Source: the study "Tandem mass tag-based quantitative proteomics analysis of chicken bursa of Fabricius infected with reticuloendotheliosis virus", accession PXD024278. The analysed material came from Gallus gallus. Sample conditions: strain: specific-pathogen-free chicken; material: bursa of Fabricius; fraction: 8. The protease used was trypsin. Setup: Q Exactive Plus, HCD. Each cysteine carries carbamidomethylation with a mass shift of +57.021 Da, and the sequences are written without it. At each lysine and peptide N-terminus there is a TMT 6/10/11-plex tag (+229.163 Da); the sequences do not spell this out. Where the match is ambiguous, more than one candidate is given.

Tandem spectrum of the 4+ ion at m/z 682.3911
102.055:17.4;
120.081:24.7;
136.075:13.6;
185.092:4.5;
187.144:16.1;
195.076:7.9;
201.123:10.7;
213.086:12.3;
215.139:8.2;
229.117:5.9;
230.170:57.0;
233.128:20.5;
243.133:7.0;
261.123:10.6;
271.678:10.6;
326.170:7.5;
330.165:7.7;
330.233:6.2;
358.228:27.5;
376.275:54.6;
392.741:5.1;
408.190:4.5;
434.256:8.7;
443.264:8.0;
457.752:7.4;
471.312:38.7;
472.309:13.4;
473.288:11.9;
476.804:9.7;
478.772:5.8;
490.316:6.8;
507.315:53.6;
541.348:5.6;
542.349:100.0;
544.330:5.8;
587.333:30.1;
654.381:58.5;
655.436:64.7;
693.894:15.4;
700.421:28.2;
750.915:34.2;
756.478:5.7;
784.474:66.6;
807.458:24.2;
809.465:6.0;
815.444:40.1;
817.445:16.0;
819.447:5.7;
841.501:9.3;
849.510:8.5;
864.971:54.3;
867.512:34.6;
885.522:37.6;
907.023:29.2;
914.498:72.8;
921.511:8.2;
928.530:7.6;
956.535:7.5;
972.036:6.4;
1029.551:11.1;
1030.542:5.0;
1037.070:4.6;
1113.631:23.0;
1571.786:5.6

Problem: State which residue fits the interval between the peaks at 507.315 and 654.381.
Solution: The separation is 147.066, consistent with phenylalanine (F) at residue mass 147.068.

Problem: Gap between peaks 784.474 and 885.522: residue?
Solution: With a residue mass of 101.048, threonine (T) matches the gap of 101.048.

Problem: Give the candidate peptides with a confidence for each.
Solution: QLALETIDINKDPYFMK 99%

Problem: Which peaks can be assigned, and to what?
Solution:
y_1+: 376.275
y_2+: 507.315
y_3+: 654.381
y_4+: 817.445
y_5+: 914.498
y_5++: 457.752
y_7++: 693.894
y_8++: 750.915
y_9++: 807.458
y_10++: 864.971
y_11++: 921.511
y_12++: 972.036
b_1+: 358.228
b_2+: 471.312
b_3+: 542.349
b_4+: 655.436
b_5+: 784.474
b_6+: 885.522
b_8+: 1113.631
b_11++: 849.510
b_12++: 907.023
b_6-H2O+: 867.512
a_1+: 330.233
a_5+: 756.478
DP-CO internal: 185.092
TI-CO internal: 187.144
ID-CO internal: 201.123
DP internal: 213.086
TI internal: 215.139
ID internal: 229.117
PY-CO internal: 233.128
LE internal: 243.133
PY internal: 261.123
TID internal: 330.165
PYF internal: 408.190
NK internal: 472.309
KD internal: 473.288
NKD internal: 587.333
DINK internal: 700.421
E immonium: 102.055
F immonium: 120.081
Y immonium: 136.075
cleaved tag: 230.170

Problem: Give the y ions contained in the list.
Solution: y1, y2, y3, y4, y5, y7, y8, y9, y10, y11 and y12.

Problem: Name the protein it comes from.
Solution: Splicing factor 3A subunit 2 (SF3A2, Q66VY4), residues 32 to 48.

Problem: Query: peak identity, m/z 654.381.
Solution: Ion y_3+ is the peak at m/z 654.381: the last 3 residues (FMK), charge 1+.

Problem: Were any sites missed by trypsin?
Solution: Missed cleavages: 1; C-terminal to K11.